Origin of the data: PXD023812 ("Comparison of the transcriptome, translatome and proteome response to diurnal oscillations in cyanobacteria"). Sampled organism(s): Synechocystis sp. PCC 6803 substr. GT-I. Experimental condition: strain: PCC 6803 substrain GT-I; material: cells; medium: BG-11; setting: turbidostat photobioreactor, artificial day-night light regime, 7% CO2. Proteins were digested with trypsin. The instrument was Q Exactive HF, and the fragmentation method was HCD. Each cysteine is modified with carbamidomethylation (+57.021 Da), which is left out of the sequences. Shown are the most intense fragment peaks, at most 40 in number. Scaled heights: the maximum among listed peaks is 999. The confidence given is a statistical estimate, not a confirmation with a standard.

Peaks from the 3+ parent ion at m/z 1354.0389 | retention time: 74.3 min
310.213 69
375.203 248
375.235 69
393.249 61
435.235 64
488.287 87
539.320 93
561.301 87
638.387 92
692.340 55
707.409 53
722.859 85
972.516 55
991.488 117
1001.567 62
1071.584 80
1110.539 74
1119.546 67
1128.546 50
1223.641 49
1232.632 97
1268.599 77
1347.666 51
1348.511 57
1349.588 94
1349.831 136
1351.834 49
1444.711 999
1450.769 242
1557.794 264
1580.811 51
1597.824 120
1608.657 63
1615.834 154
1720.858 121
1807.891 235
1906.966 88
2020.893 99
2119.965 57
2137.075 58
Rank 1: FVQIPTSQAVNTESIPVITQVSYLPDLQGELMGEISR
ID confidence: 0.90
Modified residues: none
Molecular formula: C180H291N45O59S
Error: +1.8 ppm
Intensity explained: 71%
Bond coverage: 17 of 36
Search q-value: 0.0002
Protein: Sll1151 protein (sll1151, P73791)
Location: 388-424
Organism: Synechocystis sp.
Fragment matches:
IPV internal 310.213
b3 375.203
y3 375.235
b4 488.287
PVITQ internal 539.320
y5 561.301
PVITQV internal 638.387
y6 692.340
y13(2+) 722.859
b9 972.516
y9 991.488
b10 1071.584
y10 1119.546
y11 1232.632
y12 1347.666
y13 1444.711
y14 1557.794
b15-H2O 1597.824
b15 1615.834
y15 1720.858
y16 1807.891
y17 1906.966